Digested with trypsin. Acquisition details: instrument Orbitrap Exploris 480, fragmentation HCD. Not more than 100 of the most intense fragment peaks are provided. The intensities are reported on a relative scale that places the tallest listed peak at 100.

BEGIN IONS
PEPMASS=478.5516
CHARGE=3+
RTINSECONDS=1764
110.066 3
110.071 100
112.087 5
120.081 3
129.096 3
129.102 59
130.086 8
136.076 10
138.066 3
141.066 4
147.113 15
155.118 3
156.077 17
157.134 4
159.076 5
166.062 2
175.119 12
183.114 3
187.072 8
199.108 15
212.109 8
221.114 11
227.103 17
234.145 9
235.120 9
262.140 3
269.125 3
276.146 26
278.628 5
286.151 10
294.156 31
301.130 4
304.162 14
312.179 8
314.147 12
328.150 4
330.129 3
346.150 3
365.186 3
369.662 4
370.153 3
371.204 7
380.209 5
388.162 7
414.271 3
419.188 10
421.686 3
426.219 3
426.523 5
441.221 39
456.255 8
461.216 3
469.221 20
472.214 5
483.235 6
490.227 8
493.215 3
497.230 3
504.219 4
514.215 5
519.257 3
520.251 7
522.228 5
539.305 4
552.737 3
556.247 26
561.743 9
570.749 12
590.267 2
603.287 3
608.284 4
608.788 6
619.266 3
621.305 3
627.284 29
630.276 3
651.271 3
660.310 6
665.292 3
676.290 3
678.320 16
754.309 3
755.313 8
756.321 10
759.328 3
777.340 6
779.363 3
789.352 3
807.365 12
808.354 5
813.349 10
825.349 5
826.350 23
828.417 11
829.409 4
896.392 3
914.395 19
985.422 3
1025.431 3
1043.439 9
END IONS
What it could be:
- GVHPETGEADERH	0.99
PTMs: none; Theoretical neutral mass: 1432.6331 Da; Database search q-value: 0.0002; Termini: one end was not made by the enzyme
Annotated peaks:
- 110.071: imm(H)
- 112.087: imm(R-NH3)
- 129.102: a2+
- 138.066: y1-H2O+
- 141.066: int(TG-H2O)
- 156.077: y1+
- 159.076: int(TG)
- 187.072: int(GE)
- 199.108: int(PE-CO)
- 212.109: y3-H2O++
- 221.114: y3++
- 227.103: int(PE)
- 235.120: int(HP)
- 276.146: b3-H2O+
- 278.628: y4++
- 286.151: int(ER)
- 294.156: b3+
- 312.179: y2+
- 314.147: y5++
- 328.150: int(PET)
- 369.662: y6-H2O++
- 370.153: y6-NH3++
- 426.523: y11+++
- 441.221: y3+
- 472.214: int(ADER)
- 514.215: int(PETGE)
- 520.251: b5+
- 522.228: y9++
- 552.737: b11-H2O++
- 556.247: y4+
- 561.743: b11++
- 570.749: y10++
- 603.287: b6-H2O+
- 621.305: b6+
- 627.284: y5+
- 630.276: y11-H2O++
- 660.310: b7-H2O+
- 678.320: b7+
- 756.321: y6+
- 779.363: a8+
- 789.352: b8-H2O+
- 807.365: b8+
- 813.349: y7+
- 896.392: y8-H2O+
- 914.395: y8+
- 1025.431: y9-H2O+
- 1043.439: y9+